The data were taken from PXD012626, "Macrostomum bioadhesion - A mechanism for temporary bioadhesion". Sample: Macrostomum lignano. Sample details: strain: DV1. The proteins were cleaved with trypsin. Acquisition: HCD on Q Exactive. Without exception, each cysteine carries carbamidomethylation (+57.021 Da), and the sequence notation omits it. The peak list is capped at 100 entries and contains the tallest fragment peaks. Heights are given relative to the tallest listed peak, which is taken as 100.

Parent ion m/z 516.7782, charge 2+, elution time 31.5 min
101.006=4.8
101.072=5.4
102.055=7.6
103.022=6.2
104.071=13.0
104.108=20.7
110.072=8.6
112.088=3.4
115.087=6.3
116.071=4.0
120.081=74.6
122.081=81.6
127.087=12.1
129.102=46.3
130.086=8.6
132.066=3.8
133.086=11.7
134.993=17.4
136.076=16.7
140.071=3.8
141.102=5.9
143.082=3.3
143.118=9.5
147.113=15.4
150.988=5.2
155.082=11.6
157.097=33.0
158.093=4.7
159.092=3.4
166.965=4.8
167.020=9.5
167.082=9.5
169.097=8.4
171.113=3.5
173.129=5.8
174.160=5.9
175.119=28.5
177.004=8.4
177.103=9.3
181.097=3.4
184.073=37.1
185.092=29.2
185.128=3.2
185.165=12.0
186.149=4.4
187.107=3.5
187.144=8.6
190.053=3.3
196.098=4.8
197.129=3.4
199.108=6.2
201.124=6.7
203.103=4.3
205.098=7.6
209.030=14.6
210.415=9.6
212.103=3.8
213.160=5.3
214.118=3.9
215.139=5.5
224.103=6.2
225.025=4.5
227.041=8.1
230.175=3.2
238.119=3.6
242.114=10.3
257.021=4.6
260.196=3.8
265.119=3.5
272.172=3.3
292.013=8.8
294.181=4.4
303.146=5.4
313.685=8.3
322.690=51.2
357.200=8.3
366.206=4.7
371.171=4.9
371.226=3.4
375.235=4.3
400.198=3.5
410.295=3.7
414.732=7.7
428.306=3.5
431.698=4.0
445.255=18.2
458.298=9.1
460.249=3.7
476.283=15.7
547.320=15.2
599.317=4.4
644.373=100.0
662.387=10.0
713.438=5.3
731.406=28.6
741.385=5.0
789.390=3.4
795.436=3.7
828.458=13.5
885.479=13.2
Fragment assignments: 112.088 immonium R-NH3; 120.081 immonium F; 158.093 y1-NH3; 175.119 y1; 177.103 a2; 205.098 b2; 224.103 internal-GPS-H2O; 242.114 internal-GPS; 313.685 y6-H2O++; 322.690 y6++; 357.200 y7-H2O++; 366.206 y7++; 371.171 b4-H2O; 375.235 y3; 414.732 y8++; 476.283 y4; 547.320 y5; 644.373 y6; 731.406 y7; 828.458 y8; 885.479 y9
Matches:
1. FGPSPATSLR (99%)
Modified residues: none
Formula: C46H73N13O14
Calculated mass: 1031.5400 Da
Intensity explained: 37%
Cleavages seen: 8 of 9
Observed mass: 1031.542 Da
Residues whose order the peaks leave open: S8-L9